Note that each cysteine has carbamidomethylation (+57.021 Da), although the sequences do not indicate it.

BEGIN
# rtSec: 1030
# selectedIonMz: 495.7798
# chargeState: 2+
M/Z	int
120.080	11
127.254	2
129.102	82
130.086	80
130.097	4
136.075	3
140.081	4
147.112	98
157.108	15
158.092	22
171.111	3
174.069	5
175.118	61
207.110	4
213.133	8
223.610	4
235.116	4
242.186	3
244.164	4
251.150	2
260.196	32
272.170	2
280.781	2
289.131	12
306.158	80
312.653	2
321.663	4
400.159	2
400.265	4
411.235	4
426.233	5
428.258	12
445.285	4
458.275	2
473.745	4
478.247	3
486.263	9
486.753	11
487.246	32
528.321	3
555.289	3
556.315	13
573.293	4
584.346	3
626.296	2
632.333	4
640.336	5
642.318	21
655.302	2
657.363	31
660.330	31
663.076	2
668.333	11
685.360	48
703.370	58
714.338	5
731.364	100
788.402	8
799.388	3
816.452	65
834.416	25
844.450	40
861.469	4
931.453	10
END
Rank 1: RLSESSALK
Chance of being right: 99%
Chemical formula: C41H75N13O15
Protein match: ATPase WRNIP1 (Wrnip1, Q91XU0)
Position in protein: 73-81
Protein's organism: Mus musculus
Observed mass: 989.545 Da
Order not fixed by the main ion series: R1-E4
Labelled peaks:
* 129.102 = y1-H2O
* 130.086 = y1-NH3
* 147.112 = y1
* 242.186 = y2-H2O
* 260.196 = y2
* 321.663 = b6-H2O 2+
* 486.263 = b4
* 555.289 = b5-H2O
* 573.293 = b5
* 632.333 = a6
* 642.318 = b6-H2O
* 660.330 = b6
* 703.370 = a7
* 714.338 = b7-NH3
* 731.364 = b7
* 816.452 = y8-H2O
* 844.450 = b8

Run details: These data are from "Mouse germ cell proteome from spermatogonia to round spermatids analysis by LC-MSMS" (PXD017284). Species sampled: Mus musculus. Experimental condition: material: male germ cells; fraction: fraction 2. Enzyme used for proteolysis: trypsin. Peptides were fragmented with HCD and the spectra were recorded on Q Exactive HF.